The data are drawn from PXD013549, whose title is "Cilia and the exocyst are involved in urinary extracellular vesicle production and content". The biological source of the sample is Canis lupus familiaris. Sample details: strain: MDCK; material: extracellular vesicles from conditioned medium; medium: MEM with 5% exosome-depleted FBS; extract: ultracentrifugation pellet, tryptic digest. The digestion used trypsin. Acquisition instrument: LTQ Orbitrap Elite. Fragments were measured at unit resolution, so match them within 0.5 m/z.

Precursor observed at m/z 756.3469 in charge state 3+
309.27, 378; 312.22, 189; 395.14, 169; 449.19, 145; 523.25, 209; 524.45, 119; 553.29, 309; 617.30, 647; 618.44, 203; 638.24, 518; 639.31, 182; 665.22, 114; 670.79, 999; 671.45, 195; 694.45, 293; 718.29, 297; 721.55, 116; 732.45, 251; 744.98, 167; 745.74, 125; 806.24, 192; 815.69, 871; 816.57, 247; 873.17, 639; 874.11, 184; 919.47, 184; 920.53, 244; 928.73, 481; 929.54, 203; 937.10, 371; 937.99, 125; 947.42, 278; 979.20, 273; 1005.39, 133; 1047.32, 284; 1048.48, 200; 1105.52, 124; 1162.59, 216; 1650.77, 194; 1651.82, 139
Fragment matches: y2 = 312.22, y3 = 449.19, y5 = 617.30, y5^2 = 309.27, y6 = 732.45, y8 = 947.42, y10 = 1105.52, y10^2 = 553.29, y15^2 = 815.69, y16^2 = 873.17, y17^2 = 937.10, y18^2 = 1005.39, y18^3 = 670.79, y19^3 = 694.45, b4 = 395.14, b5 = 523.25, b6 = 638.24, b8 = 806.24, b9 = 919.47, b11 = 1162.59, b16 = 1650.77, b7-NH3 or y20^3 = 718.29, b20^2 or b10 = 1047.32, y5 iso1 = 618.44, b6 iso1 = 639.31, b16 iso1 = 1651.82
Leading candidate: DAAHQDPALQDSASQDPAHHR - 0.99
Chemical formula: C92H139N33O35
Calculated mass: 2266.0111 Da
Intensity explained: 75%
Cleavages seen: 13 of 20
Source protein: TBC1 domain family member 10A (TBC1D10A, A0A8C0TG64)
Position in protein: 512-532
Neutral mass: 2266.019 Da
Order not shown by the fragments: D1-A2, P7-A8, Q10-D11, S12-A13, S14-Q15, P17-A18, H20-R21